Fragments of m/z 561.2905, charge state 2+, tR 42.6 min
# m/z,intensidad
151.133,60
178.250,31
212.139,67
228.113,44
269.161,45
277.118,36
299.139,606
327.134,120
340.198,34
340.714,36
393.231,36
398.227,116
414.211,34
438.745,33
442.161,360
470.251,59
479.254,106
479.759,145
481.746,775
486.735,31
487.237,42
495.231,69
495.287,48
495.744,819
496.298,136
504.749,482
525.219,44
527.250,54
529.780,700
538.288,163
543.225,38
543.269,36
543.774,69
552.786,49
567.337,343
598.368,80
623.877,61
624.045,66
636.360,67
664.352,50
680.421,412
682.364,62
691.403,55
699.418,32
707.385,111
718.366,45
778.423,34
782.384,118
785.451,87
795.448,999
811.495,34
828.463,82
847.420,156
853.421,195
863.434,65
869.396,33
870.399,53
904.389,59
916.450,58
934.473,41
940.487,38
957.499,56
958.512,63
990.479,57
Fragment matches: 269.161 = y2 | 340.198 = y3 | 496.298 = y4 | 567.337 = y5 | 680.421 = y6 | 340.714 = y6²⁺ | 795.448 = y7 | 398.227 = y7²⁺ | 958.512 = y8 | 479.759 = y8²⁺ | 327.134 = b2 | 442.161 = b3 | 782.384 = b6 | 853.421 = b7 | 990.479 = b8 | 495.744 = b8²⁺ | 778.423 = y7-NH3 | 486.735 = b8-H2O²⁺ | 299.139 = a2
Ranking:
  YYDLARAHL [99%]
Mods: none; Theoretical neutral mass: 1120.5665 Da; Bond coverage: 8 of 8; Protein: Granulysin (GNLY, P22749); Residues: 28-36; Organism: Homo sapiens; Neutral mass: 1120.566 Da
Likely co-fragmented peptide: QRTVITEEF [z=2] - 525.219 = y4 | 598.368 = b5 | 699.418 = b6 | 828.463 = b7 | 957.499 = b8

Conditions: Source species: Homo sapiens. Sample preparation did not include digestion with a protease. Fragmentation type: CID.